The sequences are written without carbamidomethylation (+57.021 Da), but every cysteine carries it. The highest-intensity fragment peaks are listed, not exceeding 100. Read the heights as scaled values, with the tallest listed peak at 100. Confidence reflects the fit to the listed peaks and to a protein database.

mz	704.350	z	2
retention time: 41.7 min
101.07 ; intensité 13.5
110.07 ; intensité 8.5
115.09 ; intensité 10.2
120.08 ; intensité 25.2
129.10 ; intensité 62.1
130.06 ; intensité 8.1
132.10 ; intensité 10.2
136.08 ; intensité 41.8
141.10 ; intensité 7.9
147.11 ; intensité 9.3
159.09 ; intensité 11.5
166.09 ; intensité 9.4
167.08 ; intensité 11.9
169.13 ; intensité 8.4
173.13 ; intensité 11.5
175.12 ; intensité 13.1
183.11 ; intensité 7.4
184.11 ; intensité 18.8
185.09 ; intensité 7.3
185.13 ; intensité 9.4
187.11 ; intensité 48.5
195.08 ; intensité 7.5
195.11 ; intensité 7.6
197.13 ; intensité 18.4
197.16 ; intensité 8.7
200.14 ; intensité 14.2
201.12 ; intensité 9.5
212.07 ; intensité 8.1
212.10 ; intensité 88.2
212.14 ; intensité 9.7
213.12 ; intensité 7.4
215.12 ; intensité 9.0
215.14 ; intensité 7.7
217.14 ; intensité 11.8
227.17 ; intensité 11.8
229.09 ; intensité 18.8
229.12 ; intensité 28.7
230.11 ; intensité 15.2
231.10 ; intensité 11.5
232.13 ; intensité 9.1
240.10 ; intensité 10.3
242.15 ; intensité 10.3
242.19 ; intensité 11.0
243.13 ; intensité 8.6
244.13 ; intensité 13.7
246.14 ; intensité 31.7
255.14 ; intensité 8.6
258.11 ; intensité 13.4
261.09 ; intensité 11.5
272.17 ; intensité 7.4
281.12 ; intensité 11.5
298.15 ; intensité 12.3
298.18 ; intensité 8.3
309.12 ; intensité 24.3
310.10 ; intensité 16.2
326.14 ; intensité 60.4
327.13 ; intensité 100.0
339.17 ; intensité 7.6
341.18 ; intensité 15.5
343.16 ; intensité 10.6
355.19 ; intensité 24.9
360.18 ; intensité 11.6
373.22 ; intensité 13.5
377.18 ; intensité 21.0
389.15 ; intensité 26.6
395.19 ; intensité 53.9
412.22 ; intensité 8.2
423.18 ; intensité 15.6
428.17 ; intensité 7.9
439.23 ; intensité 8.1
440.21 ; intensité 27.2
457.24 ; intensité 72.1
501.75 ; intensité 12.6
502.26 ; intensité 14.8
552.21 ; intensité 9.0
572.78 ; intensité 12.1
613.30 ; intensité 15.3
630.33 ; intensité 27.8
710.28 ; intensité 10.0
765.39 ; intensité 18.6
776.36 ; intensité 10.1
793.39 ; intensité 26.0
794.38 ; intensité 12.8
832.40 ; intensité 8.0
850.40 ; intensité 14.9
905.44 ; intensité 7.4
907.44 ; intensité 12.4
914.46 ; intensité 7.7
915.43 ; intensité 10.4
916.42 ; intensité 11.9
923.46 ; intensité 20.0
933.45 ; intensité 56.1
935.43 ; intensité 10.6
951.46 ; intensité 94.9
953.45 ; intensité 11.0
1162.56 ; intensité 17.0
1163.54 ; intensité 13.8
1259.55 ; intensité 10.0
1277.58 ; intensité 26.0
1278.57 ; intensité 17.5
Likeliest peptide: KLMEQYGTPNNI (confident)
Formula: C61H98N16O20S
Calculated mass: 1406.6864 Da
Bonds covered: 10 of 11
Protein: Myeloperoxidase (MPO, P05164)
Residues: 629-640
Taxon: Homo sapiens
Order not shown by the fragments: K1-L2
Ions assigned:
  132.10 y1
  246.14 y2
  360.18 y3
  457.24 y4
  242.19 b2
  373.22 b3
  502.26 b4
  630.33 b5
  793.39 b6
  850.40 b7
  951.46 b8
  1162.56 b10
  229.12 y2-NH3
  343.16 y3-NH3
  439.23 y4-H2O
  440.21 y4-NH3
  613.30 b5-NH3
  776.36 b6-NH3
  832.40 b7-H2O
  933.45 b8-H2O
  572.78 b10-H2O^2
  765.39 a6
  923.46 a8
  326.14 internal-PNN
  389.15 internal-MEQ
  552.21 internal-MEQY
  101.07 immonium Q
  136.08 immonium Y

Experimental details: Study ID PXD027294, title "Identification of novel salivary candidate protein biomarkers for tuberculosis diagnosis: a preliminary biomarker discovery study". The biological material was derived from Homo sapiens. The sample: material: saliva. The proteins were cleaved with trypsin. Fragment spectra were generated by HCD and measured on Q Exactive.